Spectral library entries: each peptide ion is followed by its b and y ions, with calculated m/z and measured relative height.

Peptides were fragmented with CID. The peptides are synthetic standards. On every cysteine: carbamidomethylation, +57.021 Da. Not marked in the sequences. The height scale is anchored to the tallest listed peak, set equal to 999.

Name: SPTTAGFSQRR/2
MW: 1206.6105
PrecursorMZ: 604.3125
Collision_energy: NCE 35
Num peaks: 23
175.119 238 y1
185.092 143 b2
286.140 95 b3
331.220 95 y2
375.704 95 y6++
387.187 95 b4
411.222 333 y7++
458.225 333 b5
459.279 95 y3
461.746 619 y8++
512.270 856 y9++
515.246 95 b6
517.257 190 b10++
546.311 238 y4
560.797 571 y10++
662.314 48 b7
693.379 48 y5
749.346 48 b8
750.401 333 y6
821.438 285 y7
922.485 143 y8
1023.533 48 y9
1033.506 999 b10

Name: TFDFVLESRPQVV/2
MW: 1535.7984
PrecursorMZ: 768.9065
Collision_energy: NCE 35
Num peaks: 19
364.150 50 b3
442.266 509 y4
511.219 30 b4
598.367 270 y5
610.287 110 b5
644.848 20 y11++
660.833 100 b11++
685.399 270 y6
710.367 749 b12++
723.371 110 b6
814.442 270 y7
852.414 100 b7
927.526 380 y8
939.446 90 b8
1026.594 90 y9
1095.547 999 b9
1173.663 30 y10
1288.690 40 y11
1320.658 40 b11

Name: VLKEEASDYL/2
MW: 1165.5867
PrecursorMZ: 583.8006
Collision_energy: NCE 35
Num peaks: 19
213.160 170 b2
295.165 440 y2
341.255 60 b3
410.192 100 y3
436.722 250 b8++
470.297 120 b4
497.224 220 y4
518.253 999 b9++
534.266 30 y9++
568.261 240 y5
599.340 360 b5
670.377 569 b6
697.304 50 y6
757.409 350 b7
826.346 200 y7
872.436 869 b8
954.441 879 y8
1035.499 519 b9
1067.526 70 y9

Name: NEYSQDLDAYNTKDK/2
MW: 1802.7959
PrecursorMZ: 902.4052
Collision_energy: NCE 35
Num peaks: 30
262.140 20 y2
390.235 70 y3
407.156 200 b3
491.282 70 y4
494.188 110 b4
605.325 240 y5
622.247 40 b5
655.815 30 y11++
699.331 160 y12++
737.274 150 b6
768.389 420 y6
771.839 80 b13++
780.862 999 y13++
829.352 50 b14++
839.426 859 y7
845.384 170 y14++
850.358 120 b7
954.453 440 y8
965.385 170 b8
1036.422 80 b9
1067.537 480 y9
1182.564 430 y10
1199.485 60 b10
1310.622 130 y11
1313.528 30 b11
1397.654 420 y12
1414.576 40 b12
1542.671 40 b13
1560.718 130 y13
1657.698 70 b14

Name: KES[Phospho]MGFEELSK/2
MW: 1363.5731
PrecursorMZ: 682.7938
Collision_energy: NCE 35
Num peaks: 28
234.145 230 y2
258.145 500 b2
303.161 390 y5++
307.106 70 b5++
347.229 370 y3
376.695 70 y6++
405.206 330 y7++
425.143 80 b3
445.162 70 b7++
470.726 60 y8++
476.271 509 y4
554.225 140 y9++
556.184 70 b4
566.225 20 b9++
605.314 310 y5
609.741 100 b10++
613.205 220 b5
618.746 160 y10++
752.383 170 y6
760.274 180 b6
809.404 999 y7
889.316 210 b7
940.444 999 y8
1018.359 280 b8
1107.443 500 y9
1131.443 270 b9
1218.475 250 b10
1236.485 120 y10

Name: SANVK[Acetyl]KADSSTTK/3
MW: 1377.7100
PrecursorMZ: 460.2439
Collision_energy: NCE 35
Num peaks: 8
159.076 40 b2
273.119 10 b3
372.188 20 b4
419.219 20 y8++
504.272 120 y9++
553.806 90 y10++
610.828 999 y11++
646.346 50 y12++